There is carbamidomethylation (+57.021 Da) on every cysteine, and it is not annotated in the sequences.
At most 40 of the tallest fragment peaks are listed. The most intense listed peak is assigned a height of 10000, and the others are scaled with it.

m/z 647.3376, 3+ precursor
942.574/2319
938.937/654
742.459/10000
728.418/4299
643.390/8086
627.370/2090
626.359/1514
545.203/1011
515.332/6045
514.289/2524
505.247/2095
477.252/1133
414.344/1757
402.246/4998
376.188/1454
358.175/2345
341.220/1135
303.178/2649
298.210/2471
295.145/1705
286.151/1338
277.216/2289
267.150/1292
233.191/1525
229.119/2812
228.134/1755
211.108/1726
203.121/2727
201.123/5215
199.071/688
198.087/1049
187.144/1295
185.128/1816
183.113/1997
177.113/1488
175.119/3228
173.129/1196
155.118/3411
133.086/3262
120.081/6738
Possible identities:
1. EVFFMN[Deamidated]TQSIVQLVQR, probability 0.50
2. EVFFMNTQ[Deamidated]SIVQLVQR, probability 0.45
Species: Homo sapiens
Fragment ions, taking the likeliest candidate: 742.46 y6, 643.39 y5, 120.08 imm(F), 515.33 y4, 201.12 a2, 402.25 y3, 175.12 y1, 229.12 b2, 303.18 y2, 358.18 b3-H2O, 942.57 y8, 505.25 b4-H2O, 228.13 int VQ, 211.11 b2-H2O, 295.15 int FF, 626.36 y5-NH3, 376.19 b3, 286.15 y2-NH3, 267.15 int FF-CO, 341.22 int IVQ

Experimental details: The sample was taken from Homo sapiens. Sample details: method: LC-MS/MS Q Exactive. Digestion protease: trypsin. The fragmentation method was HCD.